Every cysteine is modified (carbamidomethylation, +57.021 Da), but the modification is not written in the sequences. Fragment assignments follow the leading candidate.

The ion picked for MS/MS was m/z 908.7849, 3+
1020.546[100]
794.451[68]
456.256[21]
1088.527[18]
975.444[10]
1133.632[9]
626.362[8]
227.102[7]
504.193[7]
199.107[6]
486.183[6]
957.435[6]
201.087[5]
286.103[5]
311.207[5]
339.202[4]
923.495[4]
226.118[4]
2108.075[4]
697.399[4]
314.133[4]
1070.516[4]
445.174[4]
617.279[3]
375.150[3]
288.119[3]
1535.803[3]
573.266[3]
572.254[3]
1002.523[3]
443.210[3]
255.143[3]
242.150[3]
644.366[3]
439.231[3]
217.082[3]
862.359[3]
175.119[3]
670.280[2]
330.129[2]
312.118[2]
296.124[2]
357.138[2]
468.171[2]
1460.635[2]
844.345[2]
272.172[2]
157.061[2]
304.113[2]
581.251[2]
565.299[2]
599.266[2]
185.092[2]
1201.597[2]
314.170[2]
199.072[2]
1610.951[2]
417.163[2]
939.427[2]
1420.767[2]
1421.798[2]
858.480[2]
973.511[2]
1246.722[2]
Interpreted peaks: 175.12 [y1+ +R]; 272.17 [y2+ +P]; 456.26 [y4+ +PS]; 626.36 [y6+ +GI]; 697.40 [y7+ +A]; 794.45 [y8+ +P]; 923.50 [y9+ +E]; 1020.55 [y10+ +P]; 1133.63 [y11+ +L]; 1246.72 [y12+ +L]; 1420.77 [y14+ +SS]; 1535.80 [y15+ +D]; 2108.08 [y20+]; 304.11 [b3+ +SSE]; 375.15 [b4+ +A]; 504.19 [b5+ +E]; 617.28 [b6+ +I]; 255.14 [y2-NH3+]; 439.23 [y4-NH3+]; 157.06 [b2-H2O+]; 286.10 [b3-H2O+]; 357.14 [b4-H2O+]; 486.18 [b5-H2O+]; 599.27 [b6-H2O+]; 957.44 [b18-NH3++]; 185.09 [int(PS)]; 199.07 [int(SE-H2O)]; 199.11 [int(PE-CO)]; 201.09 [int(EA)]; 217.08 [int(SE)]; 226.12 [int(PAG)]; 227.10 [int(PE)]; 242.15 [int(AGI)]; 288.12 [int(SEA)]; 296.12 [int(PSE-H2O)]; 312.12 [int(EAE-H2O)]; 314.13 [int(PSE)]; 314.17 [int(AEI)]; 330.13 [int(EAE)]; 339.20 [int(PAGI)]; 417.16 [int(SEAE)]; 443.21 [int(EAEI)]; 445.17 [int(PSEM)]; 565.30 [int(PEPAGI)]; 573.27 [int(PSEMK)]
Top candidate: SSEAEIPSEMKDSSLLPEPAGIPSPR
P(correct): 99%
PTMs: none; Error: +0.2 ppm; Share of listed intensity explained: 83%; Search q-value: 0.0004; Neutral mass: 2723.333 Da; Residues whose order the peaks leave open: S1-E3, P7-K11, G21-I22, P23-S24

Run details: Sample origin: Cricetulus griseus. Experimental condition: strain: CHO cells; material: cells; extract: membrane fraction. For digestion, trypsin was used. Instrument used: Q Exactive HF. These are deconvoluted peaks, so an ion of higher charge, the precursor included, can appear at its 1+ m/z.